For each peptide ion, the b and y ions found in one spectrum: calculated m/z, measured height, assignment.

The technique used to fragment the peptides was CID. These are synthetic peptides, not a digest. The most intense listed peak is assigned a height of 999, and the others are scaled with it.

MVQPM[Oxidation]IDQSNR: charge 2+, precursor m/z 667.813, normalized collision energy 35
231.116 43 = b2
289.162 8 = y2
310.143 2 = y5++
359.175 220 = b3
376.194 28 = y3
440.203 12 = y7++
488.729 126 = y8++
504.252 50 = y4
552.759 211 = y9++
602.293 16 = y10++
603.263 19 = b5
619.279 76 = y5
716.347 30 = b6
732.363 29 = y6
831.374 24 = b7
879.399 11 = y7
959.432 23 = b8
976.452 999 = y8
1046.464 9 = b9
1104.510 45 = y9
1160.507 4 = b10
1203.579 1 = y10

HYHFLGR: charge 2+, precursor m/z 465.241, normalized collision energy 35
175.119 15 = y1
232.140 19 = y2
246.650 2 = y4++
293.132 1 = b4++
301.130 608 = b2
315.180 39 = y5++
345.224 36 = y3
349.674 2 = b5++
378.185 6 = b6++
396.711 272 = y6++
438.188 103 = b3
492.293 181 = y4
585.257 14 = b4
629.352 999 = y5
698.341 18 = b5
755.362 17 = b6
792.415 193 = y6

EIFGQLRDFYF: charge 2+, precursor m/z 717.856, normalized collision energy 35
243.134 31 = b2
329.150 279 = y2
374.177 1 = y5++
390.202 17 = b3
447.224 10 = b4
476.218 18 = y3
480.251 4 = b8++
494.748 6 = y7++
523.259 20 = y8++
553.785 89 = b9++
575.282 36 = b5
591.245 28 = y4
596.793 360 = y9++
635.317 999 = b10++
653.335 18 = y10++
688.366 54 = b6
747.346 197 = y5
844.468 125 = b7
860.430 155 = y6
959.495 60 = b8
988.489 36 = y7
1045.510 143 = y8
1106.563 416 = b9
1192.579 133 = y9
1269.626 103 = b10

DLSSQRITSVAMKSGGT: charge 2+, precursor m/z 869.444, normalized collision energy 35
316.150 11 = b3
321.140 7 = y4
403.182 4 = b4
419.210 13 = y9++
449.235 203 = y5
451.241 5 = b8++
494.757 4 = b9++
526.276 10 = y11++
531.241 4 = b5
544.291 22 = b10++
579.809 31 = b11++
580.276 229 = y6
604.327 25 = y12++
645.330 24 = b12++
651.313 391 = y7
668.356 45 = y13++
687.342 140 = b6
709.377 45 = b13++
711.872 73 = y14++
750.381 166 = y8
752.893 762 = b14++
755.388 186 = y15++
781.404 136 = b15++
800.426 230 = b7
809.914 181 = b16++
811.930 999 = y16++
837.413 249 = y9
901.474 215 = b8
938.461 106 = y10
988.506 133 = b9
1051.545 56 = y11
1087.574 791 = b10
1158.611 714 = b11
1207.646 25 = y12
1289.652 973 = b12
1335.705 14 = y13
1417.747 144 = b13
1422.737 18 = y14
1509.769 11 = y15